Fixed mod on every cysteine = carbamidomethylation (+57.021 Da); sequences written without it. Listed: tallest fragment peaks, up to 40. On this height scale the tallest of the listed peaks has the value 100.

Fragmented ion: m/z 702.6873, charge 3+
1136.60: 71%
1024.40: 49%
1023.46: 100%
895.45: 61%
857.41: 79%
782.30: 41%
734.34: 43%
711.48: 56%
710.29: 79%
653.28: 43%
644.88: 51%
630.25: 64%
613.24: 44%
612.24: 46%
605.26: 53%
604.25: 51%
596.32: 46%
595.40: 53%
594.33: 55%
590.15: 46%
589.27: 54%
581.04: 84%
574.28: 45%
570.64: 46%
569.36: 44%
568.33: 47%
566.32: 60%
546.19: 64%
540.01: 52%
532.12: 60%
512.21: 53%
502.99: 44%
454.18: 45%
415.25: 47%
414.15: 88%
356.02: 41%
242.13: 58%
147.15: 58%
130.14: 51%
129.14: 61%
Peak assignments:
147.15: y1 +K
512.21: y4 +S(+79.97)PT
613.24: y5 +T
710.29: y6 +P
857.41: y7 +F
242.13: b2 +IQ
1023.46: b9
1136.60: b10 +I
129.14: y1-H2O
1024.40: b9 13C
Best hit: IQNSDHITNIIFPTS(+79.97)PTK
Conf.: 0.70
Competing matches: IQNSDHITNIIFPTSPT(+79.97)K - 0.20; IQNSDHITNIIFPT(+79.97)SPTK - 0.05
These differ only in where the modification sits.
From protein: Filament protein FIN1 (FIN1, Q03898)

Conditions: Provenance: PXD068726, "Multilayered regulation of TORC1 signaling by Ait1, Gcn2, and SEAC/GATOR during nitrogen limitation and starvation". The sample was sourced from Saccharomyces cerevisiae. The digesting enzyme was trypsin. MS/MS acquired on Orbitrap Fusion Lumos. Low-resolution MS/MS; allow 0.5 m/z on fragment masses.